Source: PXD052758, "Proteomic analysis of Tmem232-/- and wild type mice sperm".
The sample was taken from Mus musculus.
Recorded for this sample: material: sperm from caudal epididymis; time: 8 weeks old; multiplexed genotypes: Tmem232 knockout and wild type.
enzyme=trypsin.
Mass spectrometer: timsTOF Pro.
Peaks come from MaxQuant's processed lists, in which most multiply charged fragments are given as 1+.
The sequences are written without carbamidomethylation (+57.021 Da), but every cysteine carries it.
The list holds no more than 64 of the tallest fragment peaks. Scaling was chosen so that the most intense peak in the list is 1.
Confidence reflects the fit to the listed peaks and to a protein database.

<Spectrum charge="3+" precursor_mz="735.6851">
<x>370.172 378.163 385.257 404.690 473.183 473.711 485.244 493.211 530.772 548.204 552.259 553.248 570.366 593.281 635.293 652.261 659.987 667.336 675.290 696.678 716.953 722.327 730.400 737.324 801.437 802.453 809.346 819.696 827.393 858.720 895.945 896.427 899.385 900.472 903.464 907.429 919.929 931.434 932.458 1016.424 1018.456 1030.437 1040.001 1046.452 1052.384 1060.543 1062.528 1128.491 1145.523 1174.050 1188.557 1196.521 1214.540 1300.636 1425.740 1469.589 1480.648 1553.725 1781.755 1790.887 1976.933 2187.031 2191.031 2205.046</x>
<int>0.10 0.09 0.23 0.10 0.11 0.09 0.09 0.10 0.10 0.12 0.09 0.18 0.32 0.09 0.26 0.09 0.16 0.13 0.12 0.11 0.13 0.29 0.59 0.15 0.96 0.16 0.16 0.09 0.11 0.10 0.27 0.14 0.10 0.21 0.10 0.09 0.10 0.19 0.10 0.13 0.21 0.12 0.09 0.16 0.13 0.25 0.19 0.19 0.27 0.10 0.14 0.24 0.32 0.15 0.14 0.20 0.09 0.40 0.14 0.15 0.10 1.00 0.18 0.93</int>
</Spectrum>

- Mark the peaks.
  y3 +PIR 385.257, y5 +GK 570.366, y6 +C 730.400, y7 +A 801.437, y9 +CV 1060.543, y9++ 530.772, y13 1553.725, b4 553.248, b7 +VSC 899.385, b8 +F 1046.452, b9 +V 1145.523, b5-NH3 635.293, b6-NH3 722.327, b9-NH3 1128.491, b13-H2O++ 809.346, a8 1018.456, p 2205.046

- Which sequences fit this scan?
  QTWHVSCFVCVACGKPIR, 99%